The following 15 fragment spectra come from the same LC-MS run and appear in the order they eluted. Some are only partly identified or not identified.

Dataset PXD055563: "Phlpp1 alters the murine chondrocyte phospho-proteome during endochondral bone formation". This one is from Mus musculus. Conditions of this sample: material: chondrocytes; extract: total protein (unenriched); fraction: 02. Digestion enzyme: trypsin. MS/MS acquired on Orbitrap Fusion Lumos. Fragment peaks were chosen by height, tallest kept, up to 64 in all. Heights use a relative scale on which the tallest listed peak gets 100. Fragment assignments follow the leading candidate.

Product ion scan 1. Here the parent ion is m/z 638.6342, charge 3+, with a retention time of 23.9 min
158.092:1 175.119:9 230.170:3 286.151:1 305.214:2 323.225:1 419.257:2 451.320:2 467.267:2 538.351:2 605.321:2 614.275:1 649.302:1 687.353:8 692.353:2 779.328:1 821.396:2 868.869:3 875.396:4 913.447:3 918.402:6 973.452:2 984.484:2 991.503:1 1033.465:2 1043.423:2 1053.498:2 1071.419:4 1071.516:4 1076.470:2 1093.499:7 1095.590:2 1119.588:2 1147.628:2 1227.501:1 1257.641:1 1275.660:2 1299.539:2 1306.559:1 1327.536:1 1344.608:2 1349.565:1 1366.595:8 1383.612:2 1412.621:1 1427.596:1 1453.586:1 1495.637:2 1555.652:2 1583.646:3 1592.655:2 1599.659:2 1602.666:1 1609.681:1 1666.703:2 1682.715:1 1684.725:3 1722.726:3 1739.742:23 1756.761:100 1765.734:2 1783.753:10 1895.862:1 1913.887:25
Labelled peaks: 175.119 y1 | 687.353 y6 | 913.447 y8 | 984.484 y9 | 1071.516 y10 | 1366.595 y13 | 1495.637 y14 | 419.257 b1 | 605.321 b3 | 692.353 b4 | 1412.621 b11 | 158.092 y1-NH3 | 286.151 y2-NH3 | 1053.498 y10-H2O | 1349.565 y13-NH3 | 1913.887 parent | 305.214 intact tag
Best candidate: [+304.2071]-NEGSESAPEGQAQQR plus a sodium ion in place of a proton (+21.982 Da), site not determined
Reliability: very likely, 90%
From protein: Y-box-binding protein 1 (Ybx1, P62960)
Species: Mus musculus

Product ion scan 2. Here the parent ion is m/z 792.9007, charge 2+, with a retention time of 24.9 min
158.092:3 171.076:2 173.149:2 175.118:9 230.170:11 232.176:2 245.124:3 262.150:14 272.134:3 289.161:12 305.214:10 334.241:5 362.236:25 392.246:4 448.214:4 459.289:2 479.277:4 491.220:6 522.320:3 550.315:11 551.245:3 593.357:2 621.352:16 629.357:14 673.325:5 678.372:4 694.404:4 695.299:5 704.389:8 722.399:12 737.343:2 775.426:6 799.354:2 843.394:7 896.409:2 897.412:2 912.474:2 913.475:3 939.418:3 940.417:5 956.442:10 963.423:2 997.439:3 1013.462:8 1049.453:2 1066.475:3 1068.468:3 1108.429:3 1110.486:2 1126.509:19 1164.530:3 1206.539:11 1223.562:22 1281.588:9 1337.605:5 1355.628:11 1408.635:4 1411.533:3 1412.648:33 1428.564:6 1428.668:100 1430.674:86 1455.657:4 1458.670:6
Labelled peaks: 175.118 y1 | 262.150 y2 | 448.214 y4 | 673.325 y6 | 843.394 y8 | 956.442 y9 | 1013.462 y10 | 1126.509 y11 | 1223.562 y12 | 362.236 b1 | 459.289 b2 | 629.357 b4 | 912.474 b7 | 158.092 y1-NH3 | 245.124 y2-NH3 | 939.418 y9-NH3 | 1206.539 y12-NH3 | 334.241 a1 | 551.245 internal PP[+15.9949]GP[+15.9949]P[+15.9949]G | 305.214 intact tag
Best candidate: [+304.2071]-GPP[+15.9949]GP[+15.9949]P[+15.9949]GPQGESR
Reliability: likely, 75%

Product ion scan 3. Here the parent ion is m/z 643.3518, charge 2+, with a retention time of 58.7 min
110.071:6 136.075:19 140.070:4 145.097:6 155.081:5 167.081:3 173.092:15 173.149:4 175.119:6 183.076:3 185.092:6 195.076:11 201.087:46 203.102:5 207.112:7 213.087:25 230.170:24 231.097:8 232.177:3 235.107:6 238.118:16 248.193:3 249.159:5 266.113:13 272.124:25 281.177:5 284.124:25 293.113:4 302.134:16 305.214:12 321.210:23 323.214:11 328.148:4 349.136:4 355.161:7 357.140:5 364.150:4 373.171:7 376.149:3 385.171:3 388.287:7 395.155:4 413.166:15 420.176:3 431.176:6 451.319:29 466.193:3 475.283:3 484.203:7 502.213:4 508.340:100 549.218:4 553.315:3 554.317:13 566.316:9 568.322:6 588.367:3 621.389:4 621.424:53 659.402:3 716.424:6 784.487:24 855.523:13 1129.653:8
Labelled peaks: 451.319 y1 | 508.340 y2 | 621.424 y3 | 784.487 y4 | 855.523 y5 | 231.097 b2 | 302.134 b3 | 431.176 b4 | 502.213 b5 | 213.087 b2-H2O | 284.124 b3-H2O | 413.166 b4-H2O | 484.203 b5-H2O | 203.102 a2 | 145.097 internal TA-CO | 155.081 internal TA-H2O | 173.092 internal TA | 183.076 internal AE-H2O | 201.087 internal AE | 207.112 internal AY-CO | 235.107 internal AY | 272.124 internal AEA | 364.150 internal EAY | 373.171 internal TAEA | 136.075 immonium Y | 305.214 intact tag
Best candidate: ETAEAYLGK[+304.2071]
Reliability: near certain, 99%
Theoretical neutral mass: 1284.6886 Da
Mass error: +0.3 ppm
Backbone bonds with an ion: 7 of 8
From protein: Endoplasmic reticulum chaperone BiP (Hspa5, P20029)
Species: Mus musculus

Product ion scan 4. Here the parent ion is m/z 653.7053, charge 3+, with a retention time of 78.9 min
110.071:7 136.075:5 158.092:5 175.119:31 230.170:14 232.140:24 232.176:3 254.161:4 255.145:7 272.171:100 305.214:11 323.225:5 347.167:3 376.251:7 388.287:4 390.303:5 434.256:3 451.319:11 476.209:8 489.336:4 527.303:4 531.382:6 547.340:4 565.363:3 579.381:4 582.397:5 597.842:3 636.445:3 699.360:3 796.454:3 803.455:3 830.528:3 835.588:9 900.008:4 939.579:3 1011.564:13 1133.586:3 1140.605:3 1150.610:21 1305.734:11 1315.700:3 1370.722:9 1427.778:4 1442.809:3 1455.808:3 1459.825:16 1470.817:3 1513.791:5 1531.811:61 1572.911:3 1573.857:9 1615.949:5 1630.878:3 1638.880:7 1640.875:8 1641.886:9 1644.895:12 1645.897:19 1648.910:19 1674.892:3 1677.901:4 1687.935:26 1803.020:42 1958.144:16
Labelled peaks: 175.119 y1 | 272.171 y2 | 434.256 b1 | 547.340 b2 | 1011.564 b6 | 1140.605 b7 | 1572.911 b8 | 1687.935 b9 | 158.092 y1-NH3 | 254.161 y2-H2O | 255.145 y2-NH3 | 699.360 internal D[+21.9819]EK[+304.2071] | 305.214 intact tag
Best candidate: [+304.2071]-ELLTLDEK[+304.2071]DPR with a sodium ion in place of a proton (+21.982 Da); the site is not settled
Reliability: very likely, 90%
From protein: Small ribosomal subunit protein uS4 (Rps9, Q6ZWN5)
Species: Mus musculus

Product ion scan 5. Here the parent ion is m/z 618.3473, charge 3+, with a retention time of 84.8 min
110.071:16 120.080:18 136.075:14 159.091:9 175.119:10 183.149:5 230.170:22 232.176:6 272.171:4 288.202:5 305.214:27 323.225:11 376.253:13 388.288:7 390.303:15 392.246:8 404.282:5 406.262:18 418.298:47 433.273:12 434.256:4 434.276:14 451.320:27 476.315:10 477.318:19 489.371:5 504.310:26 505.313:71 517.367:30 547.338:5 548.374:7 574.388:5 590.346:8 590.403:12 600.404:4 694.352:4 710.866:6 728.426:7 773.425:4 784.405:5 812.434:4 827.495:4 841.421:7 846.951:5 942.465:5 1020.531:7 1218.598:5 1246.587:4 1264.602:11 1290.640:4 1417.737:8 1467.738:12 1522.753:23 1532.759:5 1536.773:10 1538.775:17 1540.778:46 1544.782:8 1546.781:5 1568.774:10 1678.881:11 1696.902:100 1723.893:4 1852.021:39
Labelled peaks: nothing assigned
Best candidate: no confident match

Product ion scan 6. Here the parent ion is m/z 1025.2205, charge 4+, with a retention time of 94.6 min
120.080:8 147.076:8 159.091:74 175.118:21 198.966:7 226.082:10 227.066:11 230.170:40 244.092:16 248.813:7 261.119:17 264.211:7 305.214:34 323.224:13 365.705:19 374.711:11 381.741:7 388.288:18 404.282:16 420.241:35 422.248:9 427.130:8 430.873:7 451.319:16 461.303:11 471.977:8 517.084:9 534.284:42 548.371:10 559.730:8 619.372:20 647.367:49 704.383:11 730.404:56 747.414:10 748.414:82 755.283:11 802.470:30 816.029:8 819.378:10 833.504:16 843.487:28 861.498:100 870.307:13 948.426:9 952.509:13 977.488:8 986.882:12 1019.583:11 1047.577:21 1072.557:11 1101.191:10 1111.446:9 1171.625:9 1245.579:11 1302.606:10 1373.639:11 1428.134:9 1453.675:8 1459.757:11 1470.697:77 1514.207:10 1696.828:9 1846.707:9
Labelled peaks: 147.076 y1 | 261.119 y2 | 755.283 y6 | 870.307 y7 | 1111.446 y9 | 420.241 b1 | 534.284 b2 | 647.367 b3 | 748.414 b4 | 861.498 b5 | 1047.577 b6 | 244.092 y2-NH3 | 730.404 b4-H2O | 843.487 b5-H2O | 619.372 a3 | 833.504 a5 | 1019.583 a6 | 159.091 immonium W | 305.214 intact tag
Best candidate: [+304.2071]-DNLTLWTSDM[+15.9949]QGDGEEQNK[+304.2071]EALQDVEDENQ and a sodium ion in place of a proton (+21.982 Da), position not fixed by the fragments
Reliability: toss-up, 40%

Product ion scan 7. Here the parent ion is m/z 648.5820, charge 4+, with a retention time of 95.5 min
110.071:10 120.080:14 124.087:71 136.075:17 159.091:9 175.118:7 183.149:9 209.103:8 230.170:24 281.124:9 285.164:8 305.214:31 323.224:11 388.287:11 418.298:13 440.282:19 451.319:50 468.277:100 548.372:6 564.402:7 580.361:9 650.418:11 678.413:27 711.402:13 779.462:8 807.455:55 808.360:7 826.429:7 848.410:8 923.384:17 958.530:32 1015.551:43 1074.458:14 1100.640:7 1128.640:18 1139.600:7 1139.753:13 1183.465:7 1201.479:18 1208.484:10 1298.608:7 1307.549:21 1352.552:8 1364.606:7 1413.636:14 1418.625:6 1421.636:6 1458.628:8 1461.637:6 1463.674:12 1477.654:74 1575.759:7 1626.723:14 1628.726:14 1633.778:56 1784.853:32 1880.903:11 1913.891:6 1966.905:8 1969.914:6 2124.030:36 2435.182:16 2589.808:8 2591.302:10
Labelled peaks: 451.319 y1 | 580.361 y2 | 711.402 y3 | 826.429 y4 | 1364.606 y8 | 1784.853 y12 | 1913.891 y13 | 2124.030 y15 | 468.277 b1 | 678.413 b3 | 807.455 b4 | 1880.903 b13 | 440.282 a1 | 650.418 a3 | 779.462 a4 | 2591.302 parent | 110.071 immonium H | 136.075 immonium Y | 159.091 immonium W | 305.214 intact tag
Best candidate: [+304.2071]-YPIEHGIITNWDDMEK[+304.2071] with a sodium ion in place of a proton (+21.982 Da); the site is not settled
Reliability: very likely, 90%

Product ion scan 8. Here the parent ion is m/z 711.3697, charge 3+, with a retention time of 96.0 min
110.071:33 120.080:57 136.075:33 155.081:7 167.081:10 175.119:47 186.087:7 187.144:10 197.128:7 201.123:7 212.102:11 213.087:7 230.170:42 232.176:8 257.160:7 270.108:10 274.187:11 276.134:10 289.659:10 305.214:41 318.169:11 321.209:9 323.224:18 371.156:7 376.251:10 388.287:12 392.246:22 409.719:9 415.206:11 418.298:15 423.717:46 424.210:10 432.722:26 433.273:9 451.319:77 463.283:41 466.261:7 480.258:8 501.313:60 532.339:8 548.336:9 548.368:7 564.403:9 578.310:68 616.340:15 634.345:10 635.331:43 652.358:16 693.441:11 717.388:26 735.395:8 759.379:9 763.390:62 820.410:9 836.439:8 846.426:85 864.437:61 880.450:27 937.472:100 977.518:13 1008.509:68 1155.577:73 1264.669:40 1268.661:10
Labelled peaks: 175.119 y1 | 274.187 y2 | 501.313 y4 | 616.340 y5 | 717.388 y6 | 880.450 y7 | 937.472 y8 | 1008.509 y9 | 1155.577 y10 | 1268.661 y11 | 392.246 b1 | 463.283 b2 | 578.310 b3 | 635.331 b4 | 763.390 b5 | 864.437 b6 | 977.518 b7 | 257.160 y2-NH3 | 846.426 b6-H2O | 735.395 a5 | 836.439 a6 | 186.087 internal GQ | 276.134 internal FAG | 120.080 immonium F | 136.075 immonium Y | 305.214 intact tag
Best candidate: [+304.2071]-SADGQTLFAGYTDNLVR
Reliability: near certain, 99%
Theoretical neutral mass: 2131.0870 Da
Mass error: +0.1 ppm
Backbone bonds with an ion: 15 of 16
From protein: Small ribosomal subunit protein RACK1 (Rack1, P68040)
Species: Mus musculus

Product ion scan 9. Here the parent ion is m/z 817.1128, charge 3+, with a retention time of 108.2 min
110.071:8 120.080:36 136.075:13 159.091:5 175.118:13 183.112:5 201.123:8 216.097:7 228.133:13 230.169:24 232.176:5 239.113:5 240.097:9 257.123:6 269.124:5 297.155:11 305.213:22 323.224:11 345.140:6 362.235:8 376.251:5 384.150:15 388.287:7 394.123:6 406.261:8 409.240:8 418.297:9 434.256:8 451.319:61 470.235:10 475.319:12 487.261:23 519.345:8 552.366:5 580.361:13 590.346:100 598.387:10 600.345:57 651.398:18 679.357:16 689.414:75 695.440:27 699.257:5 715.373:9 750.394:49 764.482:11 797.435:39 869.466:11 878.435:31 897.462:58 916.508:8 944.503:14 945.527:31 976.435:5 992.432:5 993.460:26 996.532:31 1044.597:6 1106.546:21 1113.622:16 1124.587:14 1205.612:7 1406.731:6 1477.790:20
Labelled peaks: 175.118 y1 | 487.261 y4 | 600.345 y5 | 715.373 y6 | 878.435 y7 | 993.460 y8 | 1106.546 y9 | 1205.612 y10 | 362.235 b1 | 475.319 b2 | 590.346 b3 | 689.414 b4 | 945.527 b6 | 1044.597 b7 | 470.235 y4-NH3 | 976.435 y8-NH3 | 1113.622 b8-H2O | 183.112 internal SL-H2O | 201.123 internal SL | 216.097 internal TN | 228.133 internal VQ | 257.123 internal QQ | 394.123 internal N[+0.9840]YD | 136.075 immonium Y | 305.213 intact tag
Best candidate: [+304.2071]-GIDVQQVSLVIN[+0.9840]YDLPTNR
Reliability: near certain, 99%
Theoretical neutral mass: 2448.3185 Da
Mass error: -0.8 ppm
Backbone bonds with an ion: 14 of 18

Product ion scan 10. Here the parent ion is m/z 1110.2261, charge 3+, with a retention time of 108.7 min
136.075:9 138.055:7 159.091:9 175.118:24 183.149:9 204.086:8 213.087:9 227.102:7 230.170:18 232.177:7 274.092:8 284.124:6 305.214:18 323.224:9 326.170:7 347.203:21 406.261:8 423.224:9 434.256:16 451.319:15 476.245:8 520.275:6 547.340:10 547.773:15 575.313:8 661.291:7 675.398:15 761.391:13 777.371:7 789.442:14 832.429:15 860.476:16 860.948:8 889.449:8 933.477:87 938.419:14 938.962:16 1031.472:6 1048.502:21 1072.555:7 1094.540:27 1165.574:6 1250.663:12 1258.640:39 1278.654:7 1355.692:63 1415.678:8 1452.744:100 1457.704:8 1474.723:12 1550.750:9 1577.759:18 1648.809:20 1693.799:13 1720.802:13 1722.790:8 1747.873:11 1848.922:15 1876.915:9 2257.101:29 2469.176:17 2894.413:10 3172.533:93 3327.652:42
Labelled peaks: 175.118 y1 | 347.203 y3 | 476.245 y4 | 575.313 y5 | 761.391 y6 | 832.429 y7 | 933.477 y8 | 1048.502 y9 | 1258.640 y11 | 1355.692 y12 | 1452.744 y13 | 2469.176 y23 | 434.256 b1 | 547.340 b2 | 675.398 b3 | 789.442 b4 | 860.476 b5 | 1094.540 b7 | 1165.574 b8 | 1278.654 b9 | 1648.809 b13 | 1747.873 b14 | 1876.915 b15 | 1031.472 y9-NH3 | 406.261 a1 | 1250.663 a9 | 1848.922 a15 | 227.102 internal PE | 326.170 internal VEP | 423.224 internal VEPP | 520.275 internal PPPLD | 159.091 immonium W | 305.214 intact tag
Best candidate: [+304.2071]-ELQNAPDAIPESGVEPPPLDTAWVEATR plus a sodium ion in place of a proton (+21.982 Da), site not determined
Reliability: very likely, 90%
From protein: COP9 signalosome complex subunit 1 (Gps1, Q99LD4)
Species: Mus musculus

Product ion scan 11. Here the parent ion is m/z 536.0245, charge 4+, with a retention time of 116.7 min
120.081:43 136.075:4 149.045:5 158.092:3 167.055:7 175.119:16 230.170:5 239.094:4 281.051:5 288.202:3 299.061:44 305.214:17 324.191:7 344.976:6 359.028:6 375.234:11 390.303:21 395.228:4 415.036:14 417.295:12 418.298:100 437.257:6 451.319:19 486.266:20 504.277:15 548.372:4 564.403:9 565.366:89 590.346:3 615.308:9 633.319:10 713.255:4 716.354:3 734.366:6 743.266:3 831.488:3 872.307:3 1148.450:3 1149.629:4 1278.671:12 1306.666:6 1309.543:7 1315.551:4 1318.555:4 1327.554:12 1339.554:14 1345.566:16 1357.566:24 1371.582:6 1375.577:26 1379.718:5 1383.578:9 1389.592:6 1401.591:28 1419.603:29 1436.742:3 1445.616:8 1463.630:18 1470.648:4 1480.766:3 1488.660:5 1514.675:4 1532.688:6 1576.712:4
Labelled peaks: 175.119 y1 | 288.202 y2 | 375.234 y3 | 504.277 y4 | 633.319 y5 | 734.366 y6 | 1463.630 y13 | 1576.712 y14 | 418.298 b1 | 565.366 b2 | 1306.666 b9 | 158.092 y1-NH3 | 486.266 y4-H2O | 615.308 y5-H2O | 716.354 y6-H2O | 1389.592 y12-NH3 | 1445.616 y13-H2O | 390.303 a1 | 1278.671 a9 | 120.081 immonium F | 305.214 intact tag
Best candidate: [+304.2071]-LFIGGLSFETTEESLR plus a calcium ion in place of two protons (+37.947 Da), site not determined
Reliability: very likely, 90%
From protein: Heterogeneous nuclear ribonucleoproteins A2/B1 (Hnrnpa2b1, O88569)
Species: Mus musculus

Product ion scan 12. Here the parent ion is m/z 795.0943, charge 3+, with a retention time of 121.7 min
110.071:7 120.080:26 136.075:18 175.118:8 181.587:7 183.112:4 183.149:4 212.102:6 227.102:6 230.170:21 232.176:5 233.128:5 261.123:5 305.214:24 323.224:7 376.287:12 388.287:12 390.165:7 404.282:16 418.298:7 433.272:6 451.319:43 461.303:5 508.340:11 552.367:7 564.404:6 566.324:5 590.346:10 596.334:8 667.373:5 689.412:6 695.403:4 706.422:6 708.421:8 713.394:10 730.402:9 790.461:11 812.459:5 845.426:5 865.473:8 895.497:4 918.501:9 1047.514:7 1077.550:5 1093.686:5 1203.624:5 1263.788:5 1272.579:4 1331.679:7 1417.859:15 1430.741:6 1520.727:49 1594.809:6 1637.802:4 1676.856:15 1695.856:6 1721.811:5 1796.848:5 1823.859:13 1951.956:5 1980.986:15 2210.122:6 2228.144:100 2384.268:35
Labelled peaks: 451.319 y1 | 508.340 y2 | 708.421 y4 | 1331.679 y9 | 1430.741 y10 | 404.282 b1 | 461.303 b2 | 590.346 b3 | 689.412 b4 | 790.461 b5 | 1203.624 b8 | 1676.856 y12-H2O | 376.287 a1 | 136.075 immonium Y | 305.214 intact tag
Best candidate: [+304.2071]-VGEVTYVELLMDAEGK[+304.2071] + a sodium ion in place of a proton (+21.982 Da) (site open)
Reliability: very likely, 90%
From protein: Heterogeneous nuclear ribonucleoprotein M (Hnrnpm, Q9D0E1)
Species: Mus musculus

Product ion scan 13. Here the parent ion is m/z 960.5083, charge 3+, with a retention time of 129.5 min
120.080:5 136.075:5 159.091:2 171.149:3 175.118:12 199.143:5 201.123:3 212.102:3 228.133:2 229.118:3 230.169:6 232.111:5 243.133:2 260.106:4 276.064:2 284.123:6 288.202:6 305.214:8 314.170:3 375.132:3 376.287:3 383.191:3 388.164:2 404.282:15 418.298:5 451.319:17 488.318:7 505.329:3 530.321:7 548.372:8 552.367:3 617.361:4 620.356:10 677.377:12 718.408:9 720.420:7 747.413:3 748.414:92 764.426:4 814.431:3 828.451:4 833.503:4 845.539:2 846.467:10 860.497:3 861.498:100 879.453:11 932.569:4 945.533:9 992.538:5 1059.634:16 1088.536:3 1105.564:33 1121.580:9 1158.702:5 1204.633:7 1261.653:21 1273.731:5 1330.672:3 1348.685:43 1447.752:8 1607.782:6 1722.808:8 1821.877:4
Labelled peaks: 451.319 y1 | 552.367 y2 | 814.431 y4 | 404.282 b1 | 764.426 b4 | 879.453 b5 | 992.538 b6 | 1121.580 b7 | 1105.564 y17-H2O++ | 376.287 a1 | 305.214 intact tag
Best candidate: [+304.2071]-VC[+57.0215]SIDLEIDSLSSLLDDM[+15.9949]TK[+304.2071] via the M+1 peak
Reliability: likely, 80%

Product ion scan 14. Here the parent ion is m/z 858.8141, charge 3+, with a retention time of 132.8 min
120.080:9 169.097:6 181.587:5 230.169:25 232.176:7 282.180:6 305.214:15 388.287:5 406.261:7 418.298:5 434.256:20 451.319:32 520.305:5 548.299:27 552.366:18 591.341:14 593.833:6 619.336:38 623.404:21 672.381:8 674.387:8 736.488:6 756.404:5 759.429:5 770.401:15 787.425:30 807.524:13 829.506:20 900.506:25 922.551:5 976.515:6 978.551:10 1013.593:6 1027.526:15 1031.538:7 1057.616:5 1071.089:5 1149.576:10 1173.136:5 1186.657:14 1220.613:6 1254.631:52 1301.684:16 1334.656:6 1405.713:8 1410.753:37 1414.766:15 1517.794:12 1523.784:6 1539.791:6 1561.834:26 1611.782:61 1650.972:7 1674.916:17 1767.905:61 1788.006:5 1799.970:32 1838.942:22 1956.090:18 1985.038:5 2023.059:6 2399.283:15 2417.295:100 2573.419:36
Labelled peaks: 451.319 y1 | 552.366 y2 | 623.404 y3 | 736.488 y4 | 807.524 y5 | 1057.616 y7 | 1186.657 y8 | 593.833 y8++ | 1301.684 y9 | 1414.766 y10 | 1561.834 y11 | 1674.916 y12 | 1788.006 y13 | 1956.090 y15 | 978.551 y15++ | 1071.089 y17++ | 434.256 b1 | 548.299 b2 | 619.336 b3 | 787.425 b5 | 900.506 b6 | 1013.593 b7 | 1767.905 b13 | 1838.942 b14 | 2023.059 b16 | 770.401 b5-NH3 | 406.261 a1 | 520.305 a2 | 591.341 a3 | 759.429 a5 | 169.097 internal AP | 282.180 internal PAI | 120.080 immonium F | 305.214 intact tag
Best candidate: [+304.2071]-ENAPAIIFIDEIDAIATK[+304.2071] and a sodium ion in place of a proton (+21.982 Da), position not fixed by the fragments
Reliability: very likely, 90%
From protein: 26S proteasome regulatory subunit 6B (Psmc4, P54775)
Species: Mus musculus

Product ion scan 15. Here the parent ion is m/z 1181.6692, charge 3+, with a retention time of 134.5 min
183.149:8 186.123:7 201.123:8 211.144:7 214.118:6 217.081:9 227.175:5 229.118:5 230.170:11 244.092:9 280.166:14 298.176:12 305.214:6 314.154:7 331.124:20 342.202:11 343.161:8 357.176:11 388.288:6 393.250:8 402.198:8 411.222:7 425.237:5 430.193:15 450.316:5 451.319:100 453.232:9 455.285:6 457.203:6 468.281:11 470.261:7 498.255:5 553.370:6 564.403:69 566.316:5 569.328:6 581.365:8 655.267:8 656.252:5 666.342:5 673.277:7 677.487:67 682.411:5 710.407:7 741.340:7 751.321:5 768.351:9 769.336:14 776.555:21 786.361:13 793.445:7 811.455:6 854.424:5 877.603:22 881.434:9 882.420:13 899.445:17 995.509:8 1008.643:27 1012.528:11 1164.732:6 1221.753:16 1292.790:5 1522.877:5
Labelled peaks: 451.319 y1 | 564.403 y2 | 677.487 y3 | 776.555 y4 | 877.603 y5 | 1008.643 y6 | 1164.732 y8 | 1221.753 y9 | 1292.790 y10 | 1522.877 y12 | 217.081 b2 | 331.124 b3 | 430.193 b4 | 673.277 b6 | 786.361 b7 | 899.445 b8 | 1012.528 b9 | 655.267 b6-H2O | 656.252 b6-NH3 | 768.351 b7-H2O | 769.336 b7-NH3 | 881.434 b8-H2O | 882.420 b8-NH3 | 995.509 b9-NH3 | 402.198 a4 | 183.149 internal PL-CO | 186.123 internal NV-CO | 201.123 internal VT | 211.144 internal PL | 214.118 internal NV | 227.175 internal LL | 229.118 internal DL | 244.092 internal EN | 280.166 internal VTP-H2O | 298.176 internal VTP | 342.202 internal DLL | 343.161 internal ENV | 357.176 internal QDL | 455.285 internal DLLL | 457.203 internal NVQD | 468.281 internal PLSLG | 470.261 internal QDLL | 581.365 internal PLSLGI | 305.214 intact tag
Best candidate: SENVQDLLLLDVTPLSLGIETAGGVMTVLIK[+304.2071]
Reliability: near certain, 99%
Theoretical neutral mass: 3541.9853 Da
Mass error: +0.1 ppm
Backbone bonds with an ion: 17 of 30
From protein: Heat shock cognate 71 kDa protein (Hspa8, P63017)
Species: Mus musculus